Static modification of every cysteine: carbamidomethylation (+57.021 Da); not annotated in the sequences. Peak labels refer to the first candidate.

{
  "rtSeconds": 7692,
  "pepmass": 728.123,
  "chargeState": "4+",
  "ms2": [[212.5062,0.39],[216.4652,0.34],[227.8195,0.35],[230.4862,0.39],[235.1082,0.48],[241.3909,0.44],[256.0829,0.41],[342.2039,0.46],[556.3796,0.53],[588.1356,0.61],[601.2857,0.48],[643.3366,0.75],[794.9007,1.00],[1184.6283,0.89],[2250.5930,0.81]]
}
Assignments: 235.1082: internal SF, 342.2039: b(3), 556.3796: y(5), 643.3366: y(13)^2, 794.9007: y(16)^2, 1184.6283: y(12)
Possible identities:
#1 IVEFLQSFDEITAMTGDGVNDAPALKK (prob. 0.60)
Neutral mass: 2908.463 Da

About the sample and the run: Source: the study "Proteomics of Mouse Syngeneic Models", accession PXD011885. Sampled organism(s): Mus musculus. Sample details: strain: A20; tumor type: B cell lymphoma; extract: membrane-enriched fraction. The sample was digested using trypsin. Fragmentation was carried out by HCD, with Q Exactive as the instrument.